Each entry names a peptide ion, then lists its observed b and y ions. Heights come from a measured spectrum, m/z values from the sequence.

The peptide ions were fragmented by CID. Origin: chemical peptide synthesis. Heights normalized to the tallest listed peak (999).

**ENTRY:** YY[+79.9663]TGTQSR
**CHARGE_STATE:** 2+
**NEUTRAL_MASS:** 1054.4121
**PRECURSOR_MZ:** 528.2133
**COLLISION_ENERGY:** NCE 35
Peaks
175.119 / 70 y(1)+
246.132 / 60 y(4)++
262.151 / 110 y(2)+
390.210 / 80 y(3)+
407.100 / 689 b(2)+
446.682 / 40 y(7)++
491.257 / 80 y(4)+
508.148 / 230 b(3)+
548.279 / 290 y(5)+
565.169 / 20 b(4)+
649.326 / 999 y(6)+
666.217 / 20 b(5)+
794.276 / 60 b(6)+
881.308 / 30 b(7)+
892.356 / 70 y(7)+
//

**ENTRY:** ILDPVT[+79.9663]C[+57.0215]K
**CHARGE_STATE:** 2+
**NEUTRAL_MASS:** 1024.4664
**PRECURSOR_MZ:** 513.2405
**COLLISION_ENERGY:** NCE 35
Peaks
227.175 / 310 b(2)+
294.117 / 10 y(4)++
307.143 / 40 y(2)+
342.202 / 300 b(3)+
400.156 / 100 y(6)++
456.698 / 80 y(7)++
488.157 / 70 y(3)+
538.324 / 40 b(5)+
587.226 / 30 y(4)+
684.279 / 450 y(5)+
799.306 / 999 y(6)+
879.368 / 20 b(7)+
912.390 / 50 y(7)+
//

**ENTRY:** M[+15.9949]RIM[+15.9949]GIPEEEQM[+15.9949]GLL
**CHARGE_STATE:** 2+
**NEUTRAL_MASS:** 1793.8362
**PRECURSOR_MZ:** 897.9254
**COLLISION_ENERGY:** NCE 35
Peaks
449.243 / 10 y(4)+
564.263 / 30 b(4)+
577.301 / 20 y(5)+
621.285 / 10 b(5)+
673.808 / 20 b(11)++
706.344 / 100 y(6)+
734.369 / 999 b(6)+
747.325 / 90 b(12)++
775.836 / 170 b(13)++
832.378 / 609 b(14)++
835.387 / 50 y(7)+
960.464 / 60 b(8)+
1061.482 / 939 y(9)+
1089.507 / 70 b(9)+
1218.549 / 70 b(10)+
1231.588 / 30 y(11)+
1346.608 / 70 b(11)+
1378.623 / 10 y(12)+
1491.707 / 10 y(13)+
//

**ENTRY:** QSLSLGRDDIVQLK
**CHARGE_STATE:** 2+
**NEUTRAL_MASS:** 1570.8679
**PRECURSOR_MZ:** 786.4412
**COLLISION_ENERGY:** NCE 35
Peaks
260.197 / 160 y(2)+
329.182 / 40 b(3)+
371.714 / 260 b(7)++
388.255 / 190 y(3)+
429.227 / 10 b(8)++
487.324 / 320 y(4)+
493.785 / 30 y(8)++
522.296 / 20 y(9)++
529.298 / 100 b(5)+
543.283 / 90 b(10)++
578.838 / 40 y(10)++
586.320 / 10 b(6)+
592.817 / 130 b(11)++
600.408 / 879 y(5)+
622.354 / 90 y(11)++
656.846 / 400 b(12)++
678.896 / 190 y(12)++
713.388 / 270 b(13)++
715.435 / 330 y(6)+
722.412 / 140 y(13)++
742.421 / 110 b(7)+
830.462 / 80 y(7)+
857.448 / 300 b(8)+
972.474 / 999 b(9)+
986.563 / 40 y(8)+
1043.584 / 200 y(9)+
1085.559 / 450 b(10)+
1156.668 / 150 y(10)+
1184.627 / 979 b(11)+
1243.700 / 120 y(11)+
1312.686 / 629 b(12)+
1356.785 / 40 y(12)+
1425.770 / 280 b(13)+
1443.817 / 60 y(13)+
//

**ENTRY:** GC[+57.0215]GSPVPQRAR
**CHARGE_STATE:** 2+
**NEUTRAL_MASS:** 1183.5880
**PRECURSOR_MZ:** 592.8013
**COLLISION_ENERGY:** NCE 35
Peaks
175.119 / 216 y(1)+
218.059 / 216 b(2)+
246.156 / 162 y(2)+
275.081 / 108 b(3)+
314.188 / 297 y(5)++
362.113 / 162 b(4)+
363.722 / 54 y(6)++
402.257 / 81 y(3)+
412.248 / 756 y(7)++
455.764 / 216 y(8)++
459.166 / 54 b(5)+
470.227 / 189 b(9)++
484.275 / 999 y(9)++
505.745 / 108 b(10)++
530.316 / 486 y(4)+
558.234 / 594 b(6)+
564.291 / 243 y(10)++
627.369 / 810 y(5)+
726.437 / 54 y(6)+
783.345 / 81 b(8)+
823.490 / 405 y(7)+
939.447 / 270 b(9)+
967.543 / 81 y(9)+
1010.484 / 729 b(10)+
//

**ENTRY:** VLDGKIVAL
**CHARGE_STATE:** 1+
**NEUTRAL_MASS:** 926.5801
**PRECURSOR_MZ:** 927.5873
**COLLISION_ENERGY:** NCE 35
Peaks
328.187 / 20 b(3)+
385.208 / 20 b(4)+
513.303 / 280 b(5)+
600.408 / 70 y(6)+
626.387 / 569 b(6)+
715.435 / 50 y(7)+
725.456 / 949 b(7)+
796.493 / 999 b(8)+
//